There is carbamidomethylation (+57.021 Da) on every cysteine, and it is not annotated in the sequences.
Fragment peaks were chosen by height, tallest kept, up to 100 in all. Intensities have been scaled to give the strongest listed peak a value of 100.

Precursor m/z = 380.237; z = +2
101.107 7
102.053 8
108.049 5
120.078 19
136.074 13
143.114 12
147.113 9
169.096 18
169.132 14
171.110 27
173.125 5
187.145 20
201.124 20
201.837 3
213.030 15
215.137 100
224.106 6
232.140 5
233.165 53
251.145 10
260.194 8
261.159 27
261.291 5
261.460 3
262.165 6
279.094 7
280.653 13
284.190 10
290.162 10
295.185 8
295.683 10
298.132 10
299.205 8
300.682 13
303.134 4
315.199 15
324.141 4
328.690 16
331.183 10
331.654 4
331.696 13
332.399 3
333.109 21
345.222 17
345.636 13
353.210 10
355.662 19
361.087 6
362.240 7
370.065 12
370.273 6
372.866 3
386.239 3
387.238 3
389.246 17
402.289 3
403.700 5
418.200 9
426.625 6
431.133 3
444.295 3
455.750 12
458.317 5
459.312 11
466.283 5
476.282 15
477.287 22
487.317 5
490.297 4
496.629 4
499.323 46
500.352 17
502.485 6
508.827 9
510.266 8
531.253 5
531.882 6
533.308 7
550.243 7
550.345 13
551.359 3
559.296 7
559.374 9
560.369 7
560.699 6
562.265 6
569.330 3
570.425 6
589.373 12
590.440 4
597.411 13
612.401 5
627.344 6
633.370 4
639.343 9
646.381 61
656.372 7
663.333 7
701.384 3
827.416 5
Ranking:
* LGLSKNK (prob. 55%)
* LGISLTR (prob. 45%)
More than one sequence is compatible with the scan.
Precursor neutral mass: 758.459 Da
Matched peaks under the best match:
101.107 imm. K
147.113 y1
171.110 b2
261.159 y2
295.185 y5²⁺
389.246 y3
476.282 y4
499.323 b5
589.373 y5
646.381 y6

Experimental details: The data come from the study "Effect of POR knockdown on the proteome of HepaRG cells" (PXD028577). Source organism: Homo sapiens. The sample: strain: HepaRG; material: differentiated HepaRG cells; genotype: vector control. The digestion used trypsin. Instrument used: 6550 iFunnel Q-TOF LC/MS.